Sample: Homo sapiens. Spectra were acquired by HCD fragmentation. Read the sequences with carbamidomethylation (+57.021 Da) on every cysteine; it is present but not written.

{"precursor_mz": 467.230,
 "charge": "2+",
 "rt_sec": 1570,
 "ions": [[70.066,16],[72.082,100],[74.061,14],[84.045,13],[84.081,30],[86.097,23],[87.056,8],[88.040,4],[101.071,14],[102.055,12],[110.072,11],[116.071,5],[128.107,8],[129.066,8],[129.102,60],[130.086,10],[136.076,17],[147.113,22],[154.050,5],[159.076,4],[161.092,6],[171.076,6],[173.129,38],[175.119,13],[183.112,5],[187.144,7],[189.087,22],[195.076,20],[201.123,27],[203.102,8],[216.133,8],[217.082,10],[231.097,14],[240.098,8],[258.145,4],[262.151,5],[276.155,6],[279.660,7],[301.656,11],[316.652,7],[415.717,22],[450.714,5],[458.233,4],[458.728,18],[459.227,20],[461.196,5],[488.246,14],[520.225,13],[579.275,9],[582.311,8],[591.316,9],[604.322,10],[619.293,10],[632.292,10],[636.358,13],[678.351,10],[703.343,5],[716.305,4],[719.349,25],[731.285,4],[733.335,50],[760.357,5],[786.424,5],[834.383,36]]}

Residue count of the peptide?
The peptide has 8 residues.

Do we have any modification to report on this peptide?
Modifications to report: none.

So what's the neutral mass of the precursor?
Neutral mass: 932.445 Da; formula: (m/z − 1.00728) × 2.

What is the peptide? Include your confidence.
VTNVDEEK (very strong)

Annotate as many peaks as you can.
y1	147.113
y2	276.155
y4	520.225
y5	619.293
y6	733.335
y7	834.383
b2	201.123
y1-H2O	129.102
y1-NH3	130.086
y2-H2O	258.145
y6-NH3	716.305
b2-H2O	183.112
a2	173.129
V immonium	72.082
T immonium	74.061
E-H2O immonium	84.045
K-NH3 immonium	84.081
N immonium	87.056
D immonium	88.040
E immonium	102.055

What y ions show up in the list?
y1, y2, y4, y5, y6 and y7.